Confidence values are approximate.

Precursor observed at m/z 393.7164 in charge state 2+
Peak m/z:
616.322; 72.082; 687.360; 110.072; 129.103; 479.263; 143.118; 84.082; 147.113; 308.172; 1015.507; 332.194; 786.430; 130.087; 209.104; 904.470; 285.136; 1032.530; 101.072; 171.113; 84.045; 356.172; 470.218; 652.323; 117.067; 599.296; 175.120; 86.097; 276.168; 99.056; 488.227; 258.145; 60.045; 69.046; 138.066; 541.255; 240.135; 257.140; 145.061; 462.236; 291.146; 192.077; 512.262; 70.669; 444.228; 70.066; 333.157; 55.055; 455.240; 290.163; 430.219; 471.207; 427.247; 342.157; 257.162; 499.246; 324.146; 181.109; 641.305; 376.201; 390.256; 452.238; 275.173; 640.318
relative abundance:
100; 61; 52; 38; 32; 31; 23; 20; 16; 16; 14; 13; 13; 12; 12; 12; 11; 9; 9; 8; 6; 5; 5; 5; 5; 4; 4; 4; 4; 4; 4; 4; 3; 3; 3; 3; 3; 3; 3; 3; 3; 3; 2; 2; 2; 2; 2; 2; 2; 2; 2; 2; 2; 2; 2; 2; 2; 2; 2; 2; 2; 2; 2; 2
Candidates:
#1 VAHFGQK (secure, 99%)
Modified residues: none
Precursor error: -0.2 ppm
Share of listed intensity explained: 83%
Measured neutral mass: 785.418 Da
Order not fixed by the main ion series: none
What each peak is: {"y1": 147.11, "y2": 275.17, "y3": 332.19, "y4": 479.26, "y4++": 240.14, "y5": 616.32, "y6": 687.36, "b2": 171.11, "b3": 308.17, "b4": 455.24, "b5": 512.26, "b6": 640.32, "y1-H2O": 129.10, "y1-NH3": 130.09, "y2-H2O": 257.16, "y2-NH3": 258.15, "y4-NH3": 462.24, "y5-NH3": 599.30, "b3-H2O": 290.16, "a2": 143.12, "a4": 427.25, "precursor": 786.43, "int AH-CO": 181.11, "int AH": 209.10, "int HF-CO": 257.14, "int HF": 285.14, "int FGQ": 333.16, "int HFG": 342.16, "int AHF": 356.17, "int HFGQ": 470.22, "imm(V)": 72.08, "imm(Q-NH3)": 84.05, "imm(K-NH3)": 84.08, "imm(Q)": 101.07, "imm(H)": 110.07}

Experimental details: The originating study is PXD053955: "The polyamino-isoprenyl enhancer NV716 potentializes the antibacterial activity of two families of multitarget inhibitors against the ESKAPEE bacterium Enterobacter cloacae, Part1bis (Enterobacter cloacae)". The biological source of the sample is Enterobacter cloacae. Sample conditions: strain: ATCC 23355; material: cell lysate; extract: streptavidin enrichment of click-labelled proteins. Protease: trypsin. The data come from Q Exactive Plus. Peaks come from MaxQuant's processed lists, in which most multiply charged fragments are given as 1+.